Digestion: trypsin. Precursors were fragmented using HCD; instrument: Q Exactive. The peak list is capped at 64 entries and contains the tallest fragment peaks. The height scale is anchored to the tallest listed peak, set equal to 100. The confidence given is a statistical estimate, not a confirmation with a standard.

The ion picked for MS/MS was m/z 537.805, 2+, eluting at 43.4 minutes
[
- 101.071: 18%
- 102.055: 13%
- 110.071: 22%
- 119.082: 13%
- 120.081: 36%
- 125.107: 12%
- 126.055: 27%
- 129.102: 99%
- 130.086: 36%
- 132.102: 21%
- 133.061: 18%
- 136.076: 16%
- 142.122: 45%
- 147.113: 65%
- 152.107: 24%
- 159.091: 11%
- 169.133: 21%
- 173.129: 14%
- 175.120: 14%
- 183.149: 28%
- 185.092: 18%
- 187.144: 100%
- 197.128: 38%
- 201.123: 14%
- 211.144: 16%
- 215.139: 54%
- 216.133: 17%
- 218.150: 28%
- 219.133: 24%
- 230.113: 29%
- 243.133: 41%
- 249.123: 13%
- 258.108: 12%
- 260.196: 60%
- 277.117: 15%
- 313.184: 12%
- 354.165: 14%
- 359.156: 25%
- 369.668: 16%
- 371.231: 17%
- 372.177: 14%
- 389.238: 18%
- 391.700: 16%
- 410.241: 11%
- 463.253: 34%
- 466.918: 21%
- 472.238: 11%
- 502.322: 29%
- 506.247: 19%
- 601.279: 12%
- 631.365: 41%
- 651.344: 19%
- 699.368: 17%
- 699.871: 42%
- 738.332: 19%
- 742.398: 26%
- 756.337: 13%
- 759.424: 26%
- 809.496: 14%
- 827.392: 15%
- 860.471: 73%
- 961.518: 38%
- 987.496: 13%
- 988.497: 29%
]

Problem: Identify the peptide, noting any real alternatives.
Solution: LTTQELELK
Match confidence: 0.99

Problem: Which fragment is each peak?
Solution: [(101.071, "immonium Q"), (102.055, "immonium E"), (129.102, "y1-H2O"), (130.086, "y1-NH3"), (147.113, "y1"), (187.144, "a2"), (197.128, "b2-H2O"), (215.139, "b2"), (260.196, "y2"), (354.165, "int. ELE-H2O"), (359.156, "int. TQE"), (371.231, "y3-H2O"), (372.177, "int. ELE"), (389.238, "y3"), (472.238, "int. TQEL"), (502.322, "y4"), (631.365, "y5"), (742.398, "y6-NH3"), (759.424, "y6"), (860.471, "y7"), (961.518, "y8")]

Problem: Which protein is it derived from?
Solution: Sarcolemmal membrane-associated protein (CG17494-RB, B5RJH6), residues 565 to 573 (other genes whose proteins hold it: 1).